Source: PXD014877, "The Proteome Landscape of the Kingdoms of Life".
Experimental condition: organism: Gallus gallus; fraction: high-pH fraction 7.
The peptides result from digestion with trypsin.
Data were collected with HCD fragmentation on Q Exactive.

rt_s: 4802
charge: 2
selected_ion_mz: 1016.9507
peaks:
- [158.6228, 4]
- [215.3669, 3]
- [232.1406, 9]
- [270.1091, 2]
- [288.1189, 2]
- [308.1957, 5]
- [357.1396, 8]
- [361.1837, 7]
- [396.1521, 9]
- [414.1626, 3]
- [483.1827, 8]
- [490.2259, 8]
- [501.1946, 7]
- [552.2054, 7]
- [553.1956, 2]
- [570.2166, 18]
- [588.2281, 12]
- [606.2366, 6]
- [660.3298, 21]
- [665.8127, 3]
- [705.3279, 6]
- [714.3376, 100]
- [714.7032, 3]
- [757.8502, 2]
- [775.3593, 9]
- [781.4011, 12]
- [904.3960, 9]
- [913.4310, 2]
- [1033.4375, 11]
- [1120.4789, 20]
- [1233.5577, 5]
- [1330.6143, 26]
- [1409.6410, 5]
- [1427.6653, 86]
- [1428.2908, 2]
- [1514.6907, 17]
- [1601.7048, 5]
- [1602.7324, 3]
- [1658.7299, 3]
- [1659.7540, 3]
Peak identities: 232.1406 -> y2 +GR, 361.1837 -> y3 +E, 490.2259 -> y4 +E, 660.3298 -> y6 +GL, 775.3593 -> y7 +D, 904.3960 -> y8 +E, 1033.4375 -> y9 +E, 1120.4789 -> y10 +S, 1233.5577 -> y11 +L, 1330.6143 -> y12 +P, 665.8127 -> y12^2, 1427.6653 -> y13 +P, 714.3376 -> y13^2, 1514.6907 -> y14 +S, 757.8502 -> y14^2, 1658.7299 -> y16 +GS, 288.1189 -> b3 +EGT, 606.2366 -> b7, 913.4310 -> b10 +PPL, 1409.6410 -> y13-18, 705.3279 -> y13-18^2, 270.1091 -> b3-18, 357.1396 -> b4-18, 414.1626 -> b5-18, 501.1946 -> b6-18, 588.2281 -> b7-18, 308.1957 -> internal PPL
Top candidate: EGTSGSSPPLSEEDGLEEGR
Estimated probability: 99%
Modified residues: none
Molecular formula: C81H129N23O38
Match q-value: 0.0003
Order taken from the database: E1-T3, G5-S6, G15-L16, G19-R20